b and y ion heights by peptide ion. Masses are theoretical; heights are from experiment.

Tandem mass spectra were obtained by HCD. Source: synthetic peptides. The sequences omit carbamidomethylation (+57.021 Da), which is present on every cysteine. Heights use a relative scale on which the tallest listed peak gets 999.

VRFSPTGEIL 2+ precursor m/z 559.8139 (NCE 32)
(132.1019, 79) <y1>
(245.1860, 81) <y2>
(256.1768, 12) <b2>
(294.1686, 3) <b5^2>
(344.6925, 4) <b6^2>
(373.2032, 17) <b7^2>
(403.2452, 6) <b3>
(437.7245, 46) <b8^2>
(490.2773, 49) <b4>
(494.2665, 4) <b9^2>
(629.3505, 4) <y6>
(688.3777, 84) <b6>
(745.3992, 156) <b7>
(874.4418, 999) <b8>
(987.5258, 91) <b9>

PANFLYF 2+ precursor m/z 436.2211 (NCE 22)
(166.0863, 999) <y1>
(283.1401, 150) <b3>
(329.1496, 376) <y2>
(430.2085, 436) <b4>
(543.2925, 589) <b5>
(706.3559, 194) <b6>

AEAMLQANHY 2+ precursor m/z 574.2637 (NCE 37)
(182.0812, 375) <y1>
(201.0870, 999) <b2>
(272.1241, 633) <b3>
(319.1401, 479) <y2>
(373.1850, 32) <y6^2>
(403.1646, 28) <b4>
(433.1830, 183) <y3>
(504.2201, 248) <y4>
(632.2787, 152) <y5>
(745.3628, 306) <y6>
(876.4033, 116) <y7>
(947.4404, 188) <y8>

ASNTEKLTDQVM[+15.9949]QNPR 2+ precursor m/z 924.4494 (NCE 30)
(159.0764, 43) <b2>
(175.1190, 78) <y1>
(272.1717, 659) <y2>
(273.1194, 124) <b3>
(374.1670, 397) <b4>
(386.2146, 309) <y3>
(502.2349, 11) <y8^2>
(503.2096, 493) <b5>
(514.2732, 242) <y4>
(609.3008, 11) <y10^2>
(631.3046, 195) <b6>
(661.3086, 377) <y5>
(673.3483, 599) <y11^2>
(737.8696, 181) <y12^2>
(744.3887, 833) <b7>
(760.3770, 218) <y6>
(788.3934, 204) <y13^2>
(837.3936, 21) <b15^2>
(845.4149, 432) <y14^2>
(845.4363, 432) <b8>
(888.4356, 800) <y7>
(888.9309, 113) <y15^2>
(960.4633, 534) <b9>
(1003.4626, 429) <y8>
(1088.5219, 68) <b10>
(1104.5103, 999) <y9>
(1187.5902, 101) <b11>
(1217.5942, 733) <y10>
(1334.6256, 25) <b12>
(1345.6892, 260) <y11>
(1462.6842, 28) <b13>
(1474.7318, 98) <y12>
(1575.7795, 19) <y13>
(1576.7272, 79) <b14>

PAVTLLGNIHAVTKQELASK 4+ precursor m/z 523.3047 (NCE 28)
(147.1128, 214) <y1>
(169.0972, 699) <b2>
(234.1448, 42) <y2>
(268.1656, 279) <b3>
(305.1819, 29) <y3>
(369.2133, 101) <b4>
(404.5629, 40) <y11^3>
(418.2660, 91) <y4>
(442.2576, 43) <y12^3>
(452.7585, 36) <y8^2>
(482.2973, 151) <b5>
(499.2791, 175) <y14^3>
(508.7980, 33) <b10^2>
(515.3033, 39) <b15^3>
(536.9738, 360) <y15^3>
(537.8113, 147) <y10^2>
(544.3166, 37) <b11^2>
(547.3086, 172) <y5>
(574.6685, 168) <y16^3>
(606.3408, 337) <y11^2>
(608.3510, 215) <y17^3>
(641.3738, 153) <y18^3>
(644.3746, 42) <b13^2>
(662.8828, 129) <y12^2>
(675.3672, 307) <y6>
(719.9042, 139) <y13^2>
(748.4150, 999) <y14^2>
(766.4457, 52) <b8>
(804.9570, 908) <y15^2>
(861.4991, 401) <y16^2>
(904.5098, 98) <y8>
(912.0229, 386) <y17^2>
(1074.6154, 29) <y10>

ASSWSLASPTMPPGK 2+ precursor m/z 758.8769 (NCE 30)
(147.1128, 42) <y1>
(159.0764, 25) <b2>
(204.1343, 15) <y2>
(301.1870, 102) <y3>
(398.2398, 999) <y4>
(432.1878, 11) <b4>
(519.2198, 8) <b5>
(529.2803, 51) <y5>
(632.3038, 13) <b6>
(636.3263, 10) <y12^2>
(727.3807, 223) <y7>
(814.4128, 229) <y8>
(885.4499, 252) <y9>
(998.5339, 122) <y10>
(1085.5659, 210) <y11>
(1119.5139, 10) <b11>

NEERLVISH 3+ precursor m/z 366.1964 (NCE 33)
(156.0768, 999) <y1>
(243.1088, 304) <y2>
(356.1928, 178) <y3>
(362.7269, 30) <y6^2>
(427.2481, 55) <y7^2>
(427.7402, 19) <b7^2>
(455.2613, 37) <y4>

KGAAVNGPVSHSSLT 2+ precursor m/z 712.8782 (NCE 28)
(120.0655, 49) <y1>
(186.1237, 31) <b2>
(233.1496, 49) <y2>
(257.1608, 62) <b3>
(328.1979, 126) <b4>
(407.2137, 38) <y4>
(427.2664, 275) <b5>
(441.2456, 29) <b10^2>
(509.7751, 417) <b11^2>
(541.3093, 93) <b6>
(544.2725, 357) <y5>
(553.2911, 824) <b12^2>
(596.8071, 943) <b13^2>
(598.3307, 55) <b7>
(631.3046, 210) <y6>
(653.3491, 999) <b14^2>
(695.3835, 190) <b8>
(794.4519, 248) <b9>
(827.4258, 86) <y8>
(881.4839, 247) <b10>
(884.4472, 187) <y9>
(998.4902, 217) <y10>
(1018.5428, 142) <b11>
(1097.5586, 91) <y11>
(1105.5748, 32) <b12>
(1168.5957, 46) <y12>
(1296.6543, 87) <y14>

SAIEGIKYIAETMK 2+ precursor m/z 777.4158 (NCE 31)
(147.1128, 840) <y1>
(159.0764, 407) <b2>
(272.1605, 763) <b3>
(278.1533, 590) <y2>
(379.2010, 723) <y3>
(401.2031, 231) <b4>
(458.2245, 651) <b5>
(492.2652, 100) <y8^2>
(508.2436, 261) <y4>
(571.3086, 316) <b6>
(577.3179, 317) <y10^2>
(579.2807, 538) <y5>
(588.3190, 34) <b11^2>
(638.8428, 46) <b12^2>
(641.8392, 585) <y11^2>
(692.3647, 376) <y6>
(698.3812, 734) <y12^2>
(733.8998, 164) <y13^2>
(855.4280, 882) <y7>
(862.4669, 268) <b8>
(975.5510, 217) <b9>
(983.5230, 999) <y8>
(1046.5880, 135) <b10>
(1096.6071, 214) <y9>
(1153.6285, 776) <y10>
(1175.6306, 158) <b11>
(1276.6783, 132) <b12>
(1282.6711, 609) <y11>
(1395.7552, 90) <y12>
(1407.7189, 66) <b13>

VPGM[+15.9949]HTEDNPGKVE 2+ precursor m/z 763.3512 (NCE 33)
(148.0604, 57) <y1>
(197.1284, 151) <b2>
(247.1288, 189) <y2>
(254.1499, 70) <b3>
(375.2238, 246) <y3>
(401.1853, 87) <b4>
(432.2453, 102) <y4>
(499.2058, 248) <b9^2>
(529.2980, 537) <y5>
(538.2442, 86) <b5>
(547.7322, 97) <b10^2>
(563.2622, 99) <y10^2>
(576.2429, 187) <b11^2>
(636.7799, 59) <y11^2>
(639.2919, 88) <b6>
(640.2904, 739) <b12^2>
(643.3409, 279) <y6>
(665.2906, 118) <y12^2>
(689.8246, 508) <b13^2>
(713.8170, 627) <y13^2>
(883.3615, 262) <b8>
(997.4044, 999) <b9>
(1125.5171, 108) <y10>
(1151.4786, 474) <b11>